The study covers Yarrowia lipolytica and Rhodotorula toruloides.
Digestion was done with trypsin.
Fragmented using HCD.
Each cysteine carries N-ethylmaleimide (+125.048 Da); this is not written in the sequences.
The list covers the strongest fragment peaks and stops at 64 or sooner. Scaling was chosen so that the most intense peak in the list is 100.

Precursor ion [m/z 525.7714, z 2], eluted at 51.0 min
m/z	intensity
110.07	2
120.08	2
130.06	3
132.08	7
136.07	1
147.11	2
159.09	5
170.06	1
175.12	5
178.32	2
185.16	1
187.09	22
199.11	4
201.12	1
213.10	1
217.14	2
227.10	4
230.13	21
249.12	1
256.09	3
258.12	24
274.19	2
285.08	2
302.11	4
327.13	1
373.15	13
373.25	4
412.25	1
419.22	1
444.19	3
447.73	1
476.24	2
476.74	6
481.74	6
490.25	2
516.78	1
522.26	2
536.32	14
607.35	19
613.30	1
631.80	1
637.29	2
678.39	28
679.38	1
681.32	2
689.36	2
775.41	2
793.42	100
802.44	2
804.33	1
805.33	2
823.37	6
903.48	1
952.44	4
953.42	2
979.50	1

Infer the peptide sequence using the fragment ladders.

With a charge of 2+, the precursor at m/z 525.7714 amounts to 1049.528 Da as a neutral molecule.

y ladder from the C-terminus, baseline water + proton = 19.018:
y1 175.12: +156.10 = R
y2 274.19: +99.07 = V
y3 373.25: +99.06 = V
y4 536.32: +163.07 = Y
y5 607.35: +71.03 = A
y6 678.39: +71.04 = A
y7 793.42: +115.03 = D
y8 979.50: +186.08 = W
Remaining mass between the last y ion and MH+: 71.04 = A

Here is the b series, read from the N-terminus and starting from a proton (1.007):
b2 258.12: +257.11 = perhaps A + W, or E + Q (order unknown)
b3 373.15: +115.03 = D
b4 444.19: +71.04 = A

We match the spectrum to AWDAAYVVR, calculated mass 1049.529 Da.

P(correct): 99%
Fragment annotation: 793.42 is y7; 678.39 is y6; 258.12 is b2; 230.13 is a2; 607.35 is y5; 536.32 is y4; 373.15 is b3; 481.74 is y8-NH3^2; 175.12 is y1; 159.09 is Imm-W; 373.25 is y3; 302.11 is internal WD; 444.19 is b4; 274.19 is y2; 490.25 is y8^2; 775.41 is y7-H2O; 979.50 is y8; 136.07 is Imm-Y